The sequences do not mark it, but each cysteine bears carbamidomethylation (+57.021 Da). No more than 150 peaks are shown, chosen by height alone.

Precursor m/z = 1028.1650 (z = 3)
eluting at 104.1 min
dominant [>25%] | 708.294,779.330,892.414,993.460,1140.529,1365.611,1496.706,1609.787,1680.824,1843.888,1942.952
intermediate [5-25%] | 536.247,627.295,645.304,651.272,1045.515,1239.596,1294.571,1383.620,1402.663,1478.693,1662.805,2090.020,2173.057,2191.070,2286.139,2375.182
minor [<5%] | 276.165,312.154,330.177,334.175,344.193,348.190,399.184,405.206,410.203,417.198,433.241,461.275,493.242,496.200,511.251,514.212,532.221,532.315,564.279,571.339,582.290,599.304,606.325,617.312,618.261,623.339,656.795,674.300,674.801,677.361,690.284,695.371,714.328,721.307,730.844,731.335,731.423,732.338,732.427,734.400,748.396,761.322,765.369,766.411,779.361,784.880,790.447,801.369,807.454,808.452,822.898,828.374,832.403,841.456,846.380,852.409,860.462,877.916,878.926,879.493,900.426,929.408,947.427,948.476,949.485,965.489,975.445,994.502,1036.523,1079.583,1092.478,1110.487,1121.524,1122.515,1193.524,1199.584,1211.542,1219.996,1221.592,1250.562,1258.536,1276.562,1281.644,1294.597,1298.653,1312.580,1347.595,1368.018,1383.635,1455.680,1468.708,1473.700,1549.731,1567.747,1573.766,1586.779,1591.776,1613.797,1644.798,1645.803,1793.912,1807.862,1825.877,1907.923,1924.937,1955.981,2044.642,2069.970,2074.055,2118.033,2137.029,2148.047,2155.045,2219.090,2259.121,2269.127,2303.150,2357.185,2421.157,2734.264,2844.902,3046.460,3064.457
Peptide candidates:
1. ESISDLSNTYTTALLAYVFTLAGDMETR | confident, 99%
Mods: none
Monoisotopic mass: 3081.4852 Da
Bond coverage: 23 of 27
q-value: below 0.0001
Stretches of unproven order: E1-S4, T27-R28
Identified fragments: y6 708.294, y7 779.330, b16 1680.824, b15 1609.787, y10 1140.529, b14 1496.706, b17 1843.888, b18 1942.952, y9 993.460, b13-18 1365.611, y8 892.414, b21-18 2286.139, b13 1383.620, b20-18 2173.057, y11 1239.596, y5 651.272, b20 2191.070, b19 2090.020, y4 536.247, b6 645.304, y12 1402.663, b6-18 627.295, b16-18 1662.805, b14-18 1478.693, b22 2375.182, b12-18 1294.571, b9 947.427, b5 532.221, b15-18 1591.776, b7 732.338, b5-18 514.212, y3 405.206, b7-18 714.328, b18-18 1924.937, b17-18 1825.877, y13 1473.700, y10-18 1122.515, b11-18 1193.524, b9-18 929.408, b10 1110.487, b8-18 828.374, b8 846.380, y9-18 975.445, a6 617.312, b10-18 1092.478, b11 1211.542, y11-18 1221.592, y6-18 690.284, y14 1586.779, y27-17^2 1468.708, b22-18 2357.185, b4-18 399.184, b4 417.198, internal LAY 348.190, y13-18 1455.680, y2 276.165, y18-17 1955.981, y22-17 2421.157, b12 1312.580, y7-18 761.322, internal YVF 410.203, y19-18 2118.033, internal LLAY 461.275, internal FTLA 433.241, internal AYV 334.175, y14-18^2 784.880, y20-18 2219.090, b3-18 312.154, internal YVFT 511.251

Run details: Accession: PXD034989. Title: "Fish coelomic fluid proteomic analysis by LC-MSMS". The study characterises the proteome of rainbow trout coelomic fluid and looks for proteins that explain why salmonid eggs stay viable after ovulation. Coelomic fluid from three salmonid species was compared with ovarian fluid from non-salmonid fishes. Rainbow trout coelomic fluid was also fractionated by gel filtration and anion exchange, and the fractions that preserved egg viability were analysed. Proteins were subjected to digestion with trypsin. Instrument | timsTOF Pro.